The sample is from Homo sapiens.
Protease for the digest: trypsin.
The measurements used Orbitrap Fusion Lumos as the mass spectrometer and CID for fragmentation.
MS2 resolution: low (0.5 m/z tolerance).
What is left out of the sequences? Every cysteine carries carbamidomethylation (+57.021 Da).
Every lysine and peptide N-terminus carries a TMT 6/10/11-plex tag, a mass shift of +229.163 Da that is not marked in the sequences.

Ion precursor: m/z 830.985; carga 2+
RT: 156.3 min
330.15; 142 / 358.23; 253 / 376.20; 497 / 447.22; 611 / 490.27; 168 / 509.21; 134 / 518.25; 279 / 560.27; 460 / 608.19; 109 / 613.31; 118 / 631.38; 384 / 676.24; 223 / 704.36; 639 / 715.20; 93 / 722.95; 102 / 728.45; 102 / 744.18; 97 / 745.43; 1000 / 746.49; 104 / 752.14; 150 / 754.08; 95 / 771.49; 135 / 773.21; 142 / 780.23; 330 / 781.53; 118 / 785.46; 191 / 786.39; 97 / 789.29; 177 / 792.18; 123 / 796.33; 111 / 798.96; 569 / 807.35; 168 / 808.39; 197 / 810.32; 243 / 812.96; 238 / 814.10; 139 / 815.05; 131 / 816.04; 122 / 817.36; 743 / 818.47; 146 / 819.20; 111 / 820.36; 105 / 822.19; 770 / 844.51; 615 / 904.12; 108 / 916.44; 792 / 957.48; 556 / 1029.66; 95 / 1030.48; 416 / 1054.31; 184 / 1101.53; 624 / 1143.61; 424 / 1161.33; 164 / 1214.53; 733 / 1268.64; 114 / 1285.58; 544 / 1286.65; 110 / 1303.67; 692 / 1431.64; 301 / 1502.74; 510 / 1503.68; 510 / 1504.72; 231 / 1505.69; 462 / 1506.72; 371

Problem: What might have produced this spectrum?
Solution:
#1 QCWLVNALAK	99%

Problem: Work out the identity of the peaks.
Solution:
376.20  y1
447.22  y2
560.27  y3
631.38  y4
745.43  y5
844.51  y6
957.48  y7
1143.61  y8
1303.67  y9
518.25  b2
704.36  b3
817.36  b4
916.44  b5
1030.48  b6
1101.53  b7
1214.53  b8
1285.58  b9
613.31  y4-18
728.45  y5-17
1268.64  b9-17
330.15  a1
490.27  a2
676.24  a3
789.29  a4
358.23  b1 or y1-18
822.19  precursor-18(2+)
746.49  y5 13C
818.47  b4 13C

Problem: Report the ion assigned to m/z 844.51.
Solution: m/z 844.51 is identified as y6, representing the last 6 residues (VNALAK), charge 1+.

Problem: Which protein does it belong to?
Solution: Phosphatidylinositol 4-phosphate 3-kinase C2 domain-containing subunit beta (PIK3C2B, O00750), residues 993 to 1002.